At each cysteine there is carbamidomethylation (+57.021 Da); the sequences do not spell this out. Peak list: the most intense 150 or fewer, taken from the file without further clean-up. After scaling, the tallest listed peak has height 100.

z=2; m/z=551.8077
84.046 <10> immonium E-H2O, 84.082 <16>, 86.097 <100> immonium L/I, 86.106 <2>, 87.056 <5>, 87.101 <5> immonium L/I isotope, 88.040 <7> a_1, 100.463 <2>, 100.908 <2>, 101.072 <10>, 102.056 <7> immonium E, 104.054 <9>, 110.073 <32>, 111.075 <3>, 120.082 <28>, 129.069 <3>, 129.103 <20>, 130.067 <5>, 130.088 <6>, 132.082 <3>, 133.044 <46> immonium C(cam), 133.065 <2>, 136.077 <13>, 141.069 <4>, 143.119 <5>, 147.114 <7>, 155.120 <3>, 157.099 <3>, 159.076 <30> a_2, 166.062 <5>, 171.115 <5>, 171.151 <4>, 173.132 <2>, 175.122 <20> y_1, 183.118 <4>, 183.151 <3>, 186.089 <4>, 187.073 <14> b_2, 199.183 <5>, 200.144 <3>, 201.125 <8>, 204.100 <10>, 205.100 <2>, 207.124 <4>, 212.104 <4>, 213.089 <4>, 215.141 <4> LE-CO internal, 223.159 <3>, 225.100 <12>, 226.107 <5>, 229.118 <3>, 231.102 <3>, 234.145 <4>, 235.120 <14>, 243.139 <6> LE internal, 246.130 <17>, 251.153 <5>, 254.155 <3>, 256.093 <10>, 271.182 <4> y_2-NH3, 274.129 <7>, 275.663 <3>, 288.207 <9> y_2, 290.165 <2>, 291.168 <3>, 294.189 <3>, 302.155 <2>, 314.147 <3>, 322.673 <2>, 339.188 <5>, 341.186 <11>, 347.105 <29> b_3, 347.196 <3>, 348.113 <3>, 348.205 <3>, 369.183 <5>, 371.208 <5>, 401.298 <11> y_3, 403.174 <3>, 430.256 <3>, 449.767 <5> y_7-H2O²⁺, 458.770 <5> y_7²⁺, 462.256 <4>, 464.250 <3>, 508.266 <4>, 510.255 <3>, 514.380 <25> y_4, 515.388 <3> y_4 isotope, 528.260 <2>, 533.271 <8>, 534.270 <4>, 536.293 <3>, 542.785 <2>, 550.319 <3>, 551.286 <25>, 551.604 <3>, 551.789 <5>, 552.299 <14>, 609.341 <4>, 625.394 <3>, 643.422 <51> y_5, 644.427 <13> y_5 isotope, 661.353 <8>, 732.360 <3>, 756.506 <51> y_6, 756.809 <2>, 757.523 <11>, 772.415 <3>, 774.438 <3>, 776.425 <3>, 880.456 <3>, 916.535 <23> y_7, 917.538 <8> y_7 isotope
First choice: DACLELLIR
How sure: 99%
PTMs: only the fixed ones | Chemical formula: C47H83N13O15S | Calculated monoisotopic mass: 1101.5852 Da | Precursor error: +14.2 ppm | Cleavages seen: 7 of 8 | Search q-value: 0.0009 | Source protein: Coatomer subunit beta' (COPB2, P35606) | Position in protein: 739-747 | Species: Homo sapiens | Precursor neutral mass: 1101.601 Da | Cleavage: one end was not made by the enzyme | Residues the ladder does not order: D1-A2

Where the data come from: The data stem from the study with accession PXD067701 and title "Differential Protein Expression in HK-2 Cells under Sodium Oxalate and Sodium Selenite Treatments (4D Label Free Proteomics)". This one is from Homo sapiens. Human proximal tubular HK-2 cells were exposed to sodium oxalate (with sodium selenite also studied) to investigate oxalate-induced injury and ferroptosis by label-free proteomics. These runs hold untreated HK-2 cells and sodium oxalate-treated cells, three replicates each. Recorded for this sample: strain: HK-2; material: cells; treatment: sodium oxalate. The proteins underwent trypsin digestion. Spectra from Q Exactive, fragmentation method HCD.